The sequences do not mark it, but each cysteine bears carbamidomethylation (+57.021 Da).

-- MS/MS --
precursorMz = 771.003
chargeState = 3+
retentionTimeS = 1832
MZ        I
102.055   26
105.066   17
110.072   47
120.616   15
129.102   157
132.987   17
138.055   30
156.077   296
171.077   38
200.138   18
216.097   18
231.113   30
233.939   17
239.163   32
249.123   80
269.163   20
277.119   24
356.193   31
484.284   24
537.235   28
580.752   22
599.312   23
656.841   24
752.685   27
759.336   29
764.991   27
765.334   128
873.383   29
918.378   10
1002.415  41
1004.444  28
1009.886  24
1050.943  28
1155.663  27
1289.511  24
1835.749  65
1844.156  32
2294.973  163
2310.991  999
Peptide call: EFAKTCVADESAENCDKSLH
Chance of being right: 99%
Elemental formula: C94H147N27O37S2
Calculated mass: 2309.9893 Da
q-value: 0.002
Protein: Albumin (ALB, P02768)
Location: 72-91
Species: Homo sapiens
Peak labels: {"102.055": "a1", "110.072": "imm H", "156.077": "y1", "249.123": "a2", "269.163": "y2", "277.119": "b2", "356.193": "y3", "484.284": "y4", "537.235": "y9++", "580.752": "y10++", "599.312": "y5", "759.336": "y6", "764.991": "precursor-H2O+++", "765.334": "precursor-NH3+++", "873.383": "y7", "918.378": "y16++", "1002.415": "y8", "1004.444": "b9-H2O", "1835.749": "y16", "2310.991": "precursor"}

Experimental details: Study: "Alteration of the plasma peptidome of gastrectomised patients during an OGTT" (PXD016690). The sample was prepared from Homo sapiens. Experimental condition: material: blood plasma; extract: acetonitrile precipitation and HLB solid-phase extraction (peptides). These peptides were analyzed without prior protease digestion. Spectra were acquired on Q Exactive.